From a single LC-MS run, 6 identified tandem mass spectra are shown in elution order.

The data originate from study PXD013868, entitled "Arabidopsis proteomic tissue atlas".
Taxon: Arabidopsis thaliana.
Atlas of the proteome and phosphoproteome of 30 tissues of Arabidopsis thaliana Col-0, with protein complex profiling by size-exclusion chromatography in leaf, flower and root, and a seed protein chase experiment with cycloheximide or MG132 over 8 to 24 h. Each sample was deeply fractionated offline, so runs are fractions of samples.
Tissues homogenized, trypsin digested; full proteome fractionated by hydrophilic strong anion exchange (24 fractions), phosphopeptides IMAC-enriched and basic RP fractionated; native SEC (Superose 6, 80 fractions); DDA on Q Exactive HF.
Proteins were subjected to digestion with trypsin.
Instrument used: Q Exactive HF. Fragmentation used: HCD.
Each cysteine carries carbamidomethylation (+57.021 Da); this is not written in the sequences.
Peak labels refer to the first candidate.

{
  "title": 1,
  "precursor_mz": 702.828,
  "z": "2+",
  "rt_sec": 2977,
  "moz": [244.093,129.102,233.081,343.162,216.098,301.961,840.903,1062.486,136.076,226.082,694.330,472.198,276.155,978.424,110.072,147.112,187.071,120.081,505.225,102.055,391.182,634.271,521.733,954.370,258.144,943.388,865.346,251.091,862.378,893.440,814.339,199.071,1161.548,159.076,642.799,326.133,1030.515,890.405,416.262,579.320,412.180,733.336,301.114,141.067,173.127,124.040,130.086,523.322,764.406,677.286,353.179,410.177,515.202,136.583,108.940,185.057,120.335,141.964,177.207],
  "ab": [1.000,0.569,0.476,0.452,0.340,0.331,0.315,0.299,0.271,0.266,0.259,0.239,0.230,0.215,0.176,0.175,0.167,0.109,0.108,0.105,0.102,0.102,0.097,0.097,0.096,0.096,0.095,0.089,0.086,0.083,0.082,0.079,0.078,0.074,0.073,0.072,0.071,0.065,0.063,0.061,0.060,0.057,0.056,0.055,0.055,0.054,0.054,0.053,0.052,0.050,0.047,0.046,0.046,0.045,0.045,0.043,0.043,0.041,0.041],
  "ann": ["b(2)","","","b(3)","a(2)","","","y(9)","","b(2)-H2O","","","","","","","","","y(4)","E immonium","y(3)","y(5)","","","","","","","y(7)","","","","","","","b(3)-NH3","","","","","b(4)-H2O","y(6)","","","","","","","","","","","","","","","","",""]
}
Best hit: NEVSLEVENKED
Estimated confidence: 99%
Modifications: none

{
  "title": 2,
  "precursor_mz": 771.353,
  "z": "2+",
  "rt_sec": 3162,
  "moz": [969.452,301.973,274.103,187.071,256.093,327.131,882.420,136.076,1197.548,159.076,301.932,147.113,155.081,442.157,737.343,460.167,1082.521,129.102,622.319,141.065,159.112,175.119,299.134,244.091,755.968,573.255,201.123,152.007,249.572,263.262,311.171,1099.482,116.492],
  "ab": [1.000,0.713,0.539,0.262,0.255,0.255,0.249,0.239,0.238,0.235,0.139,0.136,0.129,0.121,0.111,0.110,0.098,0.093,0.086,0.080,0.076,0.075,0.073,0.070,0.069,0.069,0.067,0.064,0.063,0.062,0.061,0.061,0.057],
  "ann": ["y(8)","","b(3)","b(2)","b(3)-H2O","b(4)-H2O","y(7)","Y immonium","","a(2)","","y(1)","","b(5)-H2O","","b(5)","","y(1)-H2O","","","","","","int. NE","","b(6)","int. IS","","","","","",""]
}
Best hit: GESADISYESNEIK
Estimated confidence: 99%
Modifications: none

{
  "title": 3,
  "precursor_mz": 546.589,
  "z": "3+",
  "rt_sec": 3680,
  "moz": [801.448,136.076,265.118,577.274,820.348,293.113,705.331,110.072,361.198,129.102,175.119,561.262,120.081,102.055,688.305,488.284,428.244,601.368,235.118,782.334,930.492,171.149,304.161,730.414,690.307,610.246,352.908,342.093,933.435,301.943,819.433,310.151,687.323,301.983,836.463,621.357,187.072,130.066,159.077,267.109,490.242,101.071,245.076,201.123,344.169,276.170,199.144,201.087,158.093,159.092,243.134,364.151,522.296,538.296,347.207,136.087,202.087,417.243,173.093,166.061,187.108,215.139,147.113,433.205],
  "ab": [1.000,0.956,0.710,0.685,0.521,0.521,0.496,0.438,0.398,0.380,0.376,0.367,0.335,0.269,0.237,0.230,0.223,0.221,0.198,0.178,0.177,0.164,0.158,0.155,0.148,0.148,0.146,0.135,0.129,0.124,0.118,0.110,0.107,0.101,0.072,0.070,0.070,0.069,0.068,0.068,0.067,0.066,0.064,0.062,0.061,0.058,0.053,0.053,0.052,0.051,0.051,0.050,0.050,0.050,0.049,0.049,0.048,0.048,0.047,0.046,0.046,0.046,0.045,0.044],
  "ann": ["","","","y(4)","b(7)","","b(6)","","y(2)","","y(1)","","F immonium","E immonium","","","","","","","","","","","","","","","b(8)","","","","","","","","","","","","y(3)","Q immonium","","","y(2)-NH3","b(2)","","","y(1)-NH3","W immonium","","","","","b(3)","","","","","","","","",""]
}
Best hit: KFADNEDLQSEWR
Estimated confidence: 99%
Modifications: none

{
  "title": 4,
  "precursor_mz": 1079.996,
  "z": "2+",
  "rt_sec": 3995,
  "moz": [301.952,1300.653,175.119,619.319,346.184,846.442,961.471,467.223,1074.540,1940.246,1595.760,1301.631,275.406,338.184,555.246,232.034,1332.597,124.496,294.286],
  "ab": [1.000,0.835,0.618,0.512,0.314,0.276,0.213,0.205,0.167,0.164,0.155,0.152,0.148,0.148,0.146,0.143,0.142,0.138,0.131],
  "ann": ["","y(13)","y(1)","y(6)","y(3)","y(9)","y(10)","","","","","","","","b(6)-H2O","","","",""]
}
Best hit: GSLADENGDPELDGAVSSVGNR
Estimated confidence: 90%
Modifications: none

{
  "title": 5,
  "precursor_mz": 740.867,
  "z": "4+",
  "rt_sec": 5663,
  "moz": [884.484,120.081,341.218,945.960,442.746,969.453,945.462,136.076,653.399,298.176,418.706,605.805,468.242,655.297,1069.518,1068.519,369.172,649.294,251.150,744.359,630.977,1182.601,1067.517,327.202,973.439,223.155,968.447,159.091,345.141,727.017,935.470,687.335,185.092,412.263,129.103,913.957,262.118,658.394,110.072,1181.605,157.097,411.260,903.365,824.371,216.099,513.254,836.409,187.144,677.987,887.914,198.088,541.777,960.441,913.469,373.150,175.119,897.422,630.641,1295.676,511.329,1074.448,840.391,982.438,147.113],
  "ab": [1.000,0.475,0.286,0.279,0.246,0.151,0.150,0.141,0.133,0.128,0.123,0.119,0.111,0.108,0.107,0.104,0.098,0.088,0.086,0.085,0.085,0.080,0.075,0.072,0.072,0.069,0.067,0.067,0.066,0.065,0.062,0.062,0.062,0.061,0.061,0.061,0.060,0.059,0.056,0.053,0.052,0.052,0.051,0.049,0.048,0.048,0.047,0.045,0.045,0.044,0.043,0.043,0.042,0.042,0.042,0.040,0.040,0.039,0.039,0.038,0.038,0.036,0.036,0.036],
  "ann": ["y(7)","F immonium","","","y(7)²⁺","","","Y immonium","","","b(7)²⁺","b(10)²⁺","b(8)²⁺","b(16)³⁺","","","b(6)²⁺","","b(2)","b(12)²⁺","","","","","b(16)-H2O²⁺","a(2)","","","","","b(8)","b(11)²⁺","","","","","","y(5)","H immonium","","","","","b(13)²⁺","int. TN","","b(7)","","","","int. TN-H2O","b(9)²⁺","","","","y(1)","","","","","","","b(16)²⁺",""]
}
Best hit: HIFDSHVVFQYNCTNTIPEQLLER
Estimated confidence: 99%
Modifications: only the fixed ones
Protein's organism: Arabidopsis thaliana

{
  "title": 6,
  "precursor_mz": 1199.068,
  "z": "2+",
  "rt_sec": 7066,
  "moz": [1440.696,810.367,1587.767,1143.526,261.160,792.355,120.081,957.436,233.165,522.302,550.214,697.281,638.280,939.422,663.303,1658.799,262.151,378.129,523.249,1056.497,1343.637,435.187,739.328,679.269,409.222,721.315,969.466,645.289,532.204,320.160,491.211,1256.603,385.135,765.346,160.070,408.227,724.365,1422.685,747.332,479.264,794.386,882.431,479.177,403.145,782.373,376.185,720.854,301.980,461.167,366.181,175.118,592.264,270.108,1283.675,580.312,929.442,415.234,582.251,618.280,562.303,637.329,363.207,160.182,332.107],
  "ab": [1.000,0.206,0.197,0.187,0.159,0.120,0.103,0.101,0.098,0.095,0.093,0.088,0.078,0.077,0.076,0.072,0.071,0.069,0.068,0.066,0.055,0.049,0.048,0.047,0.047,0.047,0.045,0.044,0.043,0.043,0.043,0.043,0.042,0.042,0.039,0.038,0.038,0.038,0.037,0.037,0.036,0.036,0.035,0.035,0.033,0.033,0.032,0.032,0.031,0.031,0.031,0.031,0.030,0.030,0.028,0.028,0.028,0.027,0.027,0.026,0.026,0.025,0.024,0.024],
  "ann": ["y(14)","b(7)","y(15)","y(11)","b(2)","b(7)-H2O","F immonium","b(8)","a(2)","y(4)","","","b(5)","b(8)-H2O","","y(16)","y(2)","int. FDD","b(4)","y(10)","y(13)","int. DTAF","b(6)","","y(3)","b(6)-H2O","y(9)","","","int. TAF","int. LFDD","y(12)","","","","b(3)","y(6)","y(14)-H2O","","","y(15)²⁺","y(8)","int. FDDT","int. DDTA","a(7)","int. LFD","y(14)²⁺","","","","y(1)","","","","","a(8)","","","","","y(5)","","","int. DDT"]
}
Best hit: FLFDDTAFPSLSSSASSDLFSR
Estimated confidence: 99%
Modifications: none